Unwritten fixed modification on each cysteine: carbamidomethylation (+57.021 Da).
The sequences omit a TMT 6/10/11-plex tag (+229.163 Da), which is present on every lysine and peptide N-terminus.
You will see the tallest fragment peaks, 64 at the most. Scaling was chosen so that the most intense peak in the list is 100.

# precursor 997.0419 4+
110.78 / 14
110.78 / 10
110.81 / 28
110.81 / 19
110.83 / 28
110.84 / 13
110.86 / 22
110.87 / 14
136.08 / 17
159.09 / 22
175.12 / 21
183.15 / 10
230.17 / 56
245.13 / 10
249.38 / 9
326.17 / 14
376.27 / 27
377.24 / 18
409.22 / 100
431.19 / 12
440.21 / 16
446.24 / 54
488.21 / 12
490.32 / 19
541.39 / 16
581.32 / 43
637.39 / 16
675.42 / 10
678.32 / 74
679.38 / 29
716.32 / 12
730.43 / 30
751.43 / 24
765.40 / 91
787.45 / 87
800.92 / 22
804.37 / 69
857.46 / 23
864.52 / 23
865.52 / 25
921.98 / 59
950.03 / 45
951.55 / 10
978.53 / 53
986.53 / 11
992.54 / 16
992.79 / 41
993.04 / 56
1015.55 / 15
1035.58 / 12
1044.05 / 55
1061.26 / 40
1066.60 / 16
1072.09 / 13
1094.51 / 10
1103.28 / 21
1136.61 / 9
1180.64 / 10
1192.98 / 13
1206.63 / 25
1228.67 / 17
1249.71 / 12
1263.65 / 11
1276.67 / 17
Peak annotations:
W immonium: 159.09
y1: 175.12
intact tag: 230.17
PLD internal: 326.17
y3: 409.22
PLDN internal: 440.21
b2: 446.24
b6(2+): 581.32
y6: 678.32
b8(2+): 679.38
y11(2+): 730.43
b10(2+): 765.40
y12(2+): 787.45
b11(2+): 800.92
b5: 804.37
b12(2+): 857.46
b13(2+): 921.98
y15(2+): 950.03
b14(2+): 978.53
precursor-H2O(4+): 992.54
precursor-NH3(4+): 992.79
precursor-NH3(4+)+i: 993.04
y16(2+): 1015.55
y7: 1035.58
b15(2+): 1044.05
y25(3+): 1061.26
y17(2+): 1072.09
b24(3+): 1103.28
y18(2+): 1136.61
y28(3+): 1180.64
b27(3+): 1192.98
b18(2+): 1206.63
y20(2+): 1228.67
y9: 1249.71
b19(2+): 1263.65
Match: TDGWDKPVGDALEIMPLDNPLTLKPGDSFR
Confidence in the match: 99%
Monoisotopic mass: 3984.1275 Da | Mass error: +2.8 ppm | Bond coverage: 17 of 29 | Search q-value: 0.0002 | Neutral mass: 3984.138 Da

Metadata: Source organism: Oceanidesulfovibrio marinus. Conditions of this sample: run type: fraction series; strain: CS1; material: cells. Proteolysis: trypsin. Acquisition: HCD on Q Exactive Plus.